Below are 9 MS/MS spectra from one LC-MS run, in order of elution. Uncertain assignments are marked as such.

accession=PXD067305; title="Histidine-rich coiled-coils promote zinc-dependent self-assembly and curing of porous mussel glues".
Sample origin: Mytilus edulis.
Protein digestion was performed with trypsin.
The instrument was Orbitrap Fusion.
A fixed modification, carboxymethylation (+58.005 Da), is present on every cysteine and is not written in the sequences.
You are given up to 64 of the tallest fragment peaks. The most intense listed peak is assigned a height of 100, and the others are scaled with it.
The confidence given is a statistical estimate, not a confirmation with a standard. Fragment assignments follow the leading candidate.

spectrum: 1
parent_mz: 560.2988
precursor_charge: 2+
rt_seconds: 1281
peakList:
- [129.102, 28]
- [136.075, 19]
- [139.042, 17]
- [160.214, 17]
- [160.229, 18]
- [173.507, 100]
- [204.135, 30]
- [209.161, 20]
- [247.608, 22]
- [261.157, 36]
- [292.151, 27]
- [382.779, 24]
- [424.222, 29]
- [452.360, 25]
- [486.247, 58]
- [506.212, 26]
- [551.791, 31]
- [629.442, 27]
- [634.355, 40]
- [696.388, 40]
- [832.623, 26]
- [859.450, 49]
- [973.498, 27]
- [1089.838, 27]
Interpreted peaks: 129.102 [y1-H2O], 136.075 [imm. Y], 204.135 [y2], 261.157 [y3], 292.151 [b5^2], 424.222 [y4], 486.247 [b4], 551.791 [precursor-NH3^2], 634.355 [y6], 696.388 [b6], 859.450 [b7], 973.498 [b9]
First choice: RSNQPLYGGK
Assignment confidence: 0.95
Monoisotopic mass: 1118.5833 Da

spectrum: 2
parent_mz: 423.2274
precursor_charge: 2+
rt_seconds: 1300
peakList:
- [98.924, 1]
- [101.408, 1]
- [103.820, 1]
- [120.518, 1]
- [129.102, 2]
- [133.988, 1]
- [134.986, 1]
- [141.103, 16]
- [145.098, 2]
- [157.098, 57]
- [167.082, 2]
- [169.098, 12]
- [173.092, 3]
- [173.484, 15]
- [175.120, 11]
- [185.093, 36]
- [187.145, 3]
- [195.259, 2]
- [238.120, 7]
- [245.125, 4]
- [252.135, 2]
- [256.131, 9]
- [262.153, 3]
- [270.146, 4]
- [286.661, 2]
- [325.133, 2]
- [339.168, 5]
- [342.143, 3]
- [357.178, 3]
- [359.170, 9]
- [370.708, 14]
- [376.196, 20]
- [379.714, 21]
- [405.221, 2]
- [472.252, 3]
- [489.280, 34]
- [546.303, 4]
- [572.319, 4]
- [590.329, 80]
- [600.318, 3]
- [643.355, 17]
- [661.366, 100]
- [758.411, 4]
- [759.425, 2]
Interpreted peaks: -
First choice: unassigned

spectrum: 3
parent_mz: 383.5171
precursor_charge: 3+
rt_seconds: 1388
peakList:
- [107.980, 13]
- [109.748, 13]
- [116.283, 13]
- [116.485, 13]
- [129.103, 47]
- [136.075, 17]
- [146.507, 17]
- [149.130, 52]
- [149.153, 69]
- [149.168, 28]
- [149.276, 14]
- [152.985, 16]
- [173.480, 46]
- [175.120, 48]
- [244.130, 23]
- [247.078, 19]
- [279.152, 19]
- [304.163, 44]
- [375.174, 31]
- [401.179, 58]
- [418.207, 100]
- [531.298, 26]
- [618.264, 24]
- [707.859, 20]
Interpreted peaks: 175.120 [y1], 244.130 [b2], 247.078 [DM internal], 304.163 [y2], 375.174 [b3], 401.179 [y3-NH3], 418.207 [y3], 531.298 [y4], 618.264 [b5]
First choice: KDMQDLNER
Assignment confidence: 0.98
Monoisotopic mass: 1147.5292 Da

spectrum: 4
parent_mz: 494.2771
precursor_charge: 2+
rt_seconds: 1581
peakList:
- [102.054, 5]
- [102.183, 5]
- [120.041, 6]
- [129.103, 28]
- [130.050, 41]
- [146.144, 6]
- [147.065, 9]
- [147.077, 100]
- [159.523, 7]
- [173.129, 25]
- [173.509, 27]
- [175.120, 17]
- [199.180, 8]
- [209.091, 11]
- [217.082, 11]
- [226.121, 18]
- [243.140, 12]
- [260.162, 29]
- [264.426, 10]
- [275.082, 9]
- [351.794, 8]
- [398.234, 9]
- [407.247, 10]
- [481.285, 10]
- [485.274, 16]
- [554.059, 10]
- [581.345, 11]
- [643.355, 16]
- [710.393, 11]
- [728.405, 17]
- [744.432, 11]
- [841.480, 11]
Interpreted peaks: -
First choice: no peptide assigned

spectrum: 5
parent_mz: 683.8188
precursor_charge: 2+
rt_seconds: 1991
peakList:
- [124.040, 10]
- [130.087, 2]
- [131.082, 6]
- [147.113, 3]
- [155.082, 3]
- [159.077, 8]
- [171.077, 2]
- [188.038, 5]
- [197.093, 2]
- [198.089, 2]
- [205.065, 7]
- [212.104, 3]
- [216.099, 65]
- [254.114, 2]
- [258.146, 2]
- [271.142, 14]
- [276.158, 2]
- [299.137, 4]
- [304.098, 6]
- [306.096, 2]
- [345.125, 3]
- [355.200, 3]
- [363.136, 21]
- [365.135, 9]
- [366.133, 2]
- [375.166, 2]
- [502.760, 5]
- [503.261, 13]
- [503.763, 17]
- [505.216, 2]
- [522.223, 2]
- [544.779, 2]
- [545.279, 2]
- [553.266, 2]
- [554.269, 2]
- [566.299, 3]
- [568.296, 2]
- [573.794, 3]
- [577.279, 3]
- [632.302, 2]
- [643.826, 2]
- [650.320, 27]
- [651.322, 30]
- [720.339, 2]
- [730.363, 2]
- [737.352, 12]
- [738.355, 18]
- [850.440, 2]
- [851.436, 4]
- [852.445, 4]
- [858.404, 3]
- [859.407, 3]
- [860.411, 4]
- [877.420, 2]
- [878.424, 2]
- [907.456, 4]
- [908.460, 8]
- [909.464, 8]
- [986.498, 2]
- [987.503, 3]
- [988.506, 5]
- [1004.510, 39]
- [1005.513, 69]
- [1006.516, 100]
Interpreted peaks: 130.087 [y1-NH3], 131.082 [a2], 147.113 [y1], 159.077 [b2], 198.089 [b3-H2O], 212.104 [PGG internal], 216.099 [b3], 258.146 [y2-H2O], 276.158 [y2], 299.137 [b4-CH4SO], 345.125 [b4-H2O], 355.200 [PGLS internal], 363.136 [b4], 375.166 [PGGY internal], 502.760 [y10^2], 553.266 [y5], 566.299 [b7-CH4SO], 632.302 [y6-H2O], 650.320 [y6], 737.352 [y7], 850.440 [y8], 907.456 [y9], 986.498 [y10-H2O], 1004.510 [y10]
First choice: SAGM[Oxidation]PGLSPGGYEK
Assignment confidence: 0.99
Monoisotopic mass: 1365.6235 Da

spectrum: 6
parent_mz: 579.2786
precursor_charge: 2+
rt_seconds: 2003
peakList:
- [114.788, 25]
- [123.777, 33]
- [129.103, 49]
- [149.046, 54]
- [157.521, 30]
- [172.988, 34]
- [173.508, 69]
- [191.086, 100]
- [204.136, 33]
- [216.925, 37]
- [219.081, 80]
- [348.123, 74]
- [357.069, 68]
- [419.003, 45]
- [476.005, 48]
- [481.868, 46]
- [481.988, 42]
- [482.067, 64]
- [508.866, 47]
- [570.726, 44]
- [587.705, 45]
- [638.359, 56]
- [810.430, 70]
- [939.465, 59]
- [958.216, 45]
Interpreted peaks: 129.103 [y1-H2O], 191.086 [a2], 204.136 [y2], 219.081 [b2], 348.123 [b3], 638.359 [y6], 810.430 [y8], 939.465 [y9]
First choice: M[Oxidation]AETASAYLGK
Assignment confidence: 0.65

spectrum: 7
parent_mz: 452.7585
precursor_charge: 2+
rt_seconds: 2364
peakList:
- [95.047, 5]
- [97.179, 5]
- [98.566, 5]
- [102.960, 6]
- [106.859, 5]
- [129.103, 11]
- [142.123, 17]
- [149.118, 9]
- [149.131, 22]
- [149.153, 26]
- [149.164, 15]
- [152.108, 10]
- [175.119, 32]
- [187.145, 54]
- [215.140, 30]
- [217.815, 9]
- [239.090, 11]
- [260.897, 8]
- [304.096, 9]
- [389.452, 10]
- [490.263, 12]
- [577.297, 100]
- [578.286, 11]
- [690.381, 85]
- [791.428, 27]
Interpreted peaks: 175.119 [y1], 187.145 [a2], 215.140 [b2], 490.263 [y4], 577.297 [y5], 690.381 [y6], 791.428 [y7]
First choice: LTISSLDR
Assignment confidence: 0.90
Monoisotopic mass: 903.5025 Da

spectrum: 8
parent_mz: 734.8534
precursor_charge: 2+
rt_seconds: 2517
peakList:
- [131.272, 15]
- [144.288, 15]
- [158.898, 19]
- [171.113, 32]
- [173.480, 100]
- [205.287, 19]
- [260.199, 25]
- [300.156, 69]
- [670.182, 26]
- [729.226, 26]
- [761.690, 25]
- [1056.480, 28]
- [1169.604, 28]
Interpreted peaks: 171.113 [b2], 260.199 [y2], 300.156 [b3], 1056.480 [y8]
First choice: LGELYQQM[Oxidation]DDLK
Assignment confidence: 0.80

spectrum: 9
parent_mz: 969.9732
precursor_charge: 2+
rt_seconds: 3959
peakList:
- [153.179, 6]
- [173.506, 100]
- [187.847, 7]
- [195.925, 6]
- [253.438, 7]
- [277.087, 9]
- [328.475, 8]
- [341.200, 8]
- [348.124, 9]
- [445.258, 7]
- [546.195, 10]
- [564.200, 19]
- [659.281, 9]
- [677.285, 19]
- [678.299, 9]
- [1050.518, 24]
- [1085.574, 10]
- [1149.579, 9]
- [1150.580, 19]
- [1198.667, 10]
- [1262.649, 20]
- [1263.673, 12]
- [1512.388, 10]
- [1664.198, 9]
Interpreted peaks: 348.124 [M[Oxidation]EA internal], 564.200 [b5], 677.285 [b6], 1050.518 [y9], 1149.579 [y10], 1198.667 [y11-CH4SO]
First choice: SEM[Oxidation]EAILVELQSLM[Oxidation]DAK
Assignment confidence: 0.90
Monoisotopic mass: 1937.9326 Da